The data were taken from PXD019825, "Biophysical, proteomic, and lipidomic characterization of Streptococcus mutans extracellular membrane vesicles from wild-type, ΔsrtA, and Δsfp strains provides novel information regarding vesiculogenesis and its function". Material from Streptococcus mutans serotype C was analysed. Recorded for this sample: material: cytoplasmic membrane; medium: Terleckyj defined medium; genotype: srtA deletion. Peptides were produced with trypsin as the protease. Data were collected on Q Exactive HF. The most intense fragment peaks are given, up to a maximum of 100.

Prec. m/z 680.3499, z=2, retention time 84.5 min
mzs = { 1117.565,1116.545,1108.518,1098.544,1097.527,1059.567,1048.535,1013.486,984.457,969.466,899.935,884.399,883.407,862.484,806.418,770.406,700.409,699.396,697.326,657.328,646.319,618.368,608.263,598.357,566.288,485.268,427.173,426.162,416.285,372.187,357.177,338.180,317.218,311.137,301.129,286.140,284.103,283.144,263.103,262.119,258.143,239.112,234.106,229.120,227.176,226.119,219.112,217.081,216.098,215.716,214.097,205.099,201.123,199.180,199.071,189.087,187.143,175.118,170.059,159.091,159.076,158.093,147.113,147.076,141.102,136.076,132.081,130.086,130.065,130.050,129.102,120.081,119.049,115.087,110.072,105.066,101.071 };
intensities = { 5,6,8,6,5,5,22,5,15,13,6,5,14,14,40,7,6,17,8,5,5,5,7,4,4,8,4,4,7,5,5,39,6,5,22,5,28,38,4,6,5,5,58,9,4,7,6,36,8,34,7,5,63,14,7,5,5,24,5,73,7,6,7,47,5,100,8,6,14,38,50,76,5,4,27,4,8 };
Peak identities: 147.08 -> y1 +Q, 234.11 -> y2 +S, 1059.57 -> y10, 301.13 -> b2 +WN, 657.33 -> b5 +IDK, 770.41 -> b6 +I, 1013.49 -> b9 +ADG, 130.05 -> y1-NH3, 216.10 -> y2-H2O, 217.08 -> y2-NH3, 284.10 -> b2-NH3, 258.14 -> internal GLS, 101.07 -> Q immonium, 159.09 -> W immonium
Candidates, best first:
1) WNIDKIADGLSQ, almost certain
Molecular formula: C60H94N16O20; Theoretical neutral mass: 1358.6830 Da; Mass error: +1.6 ppm; Explained intensity: 28%; Bond coverage: 6 of 11; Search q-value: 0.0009; Protein match: Metal ABC transporter substrate-binding protein (IGS65_008615, A0AAX1K204); Location: 295-306; Precursor neutral mass: 1358.685 Da; Residues the ladder does not order: W1-N2, I3-K5, A7-G9
Likely interfering peptide: DISEIKNEPQWMLDYR, 3+, precursor 679.66. Ions: 175.12 -> y1, 338.18 -> y2, 566.29 -> y4, 697.33 -> y5, 883.41 -> y6, 1108.52 -> y8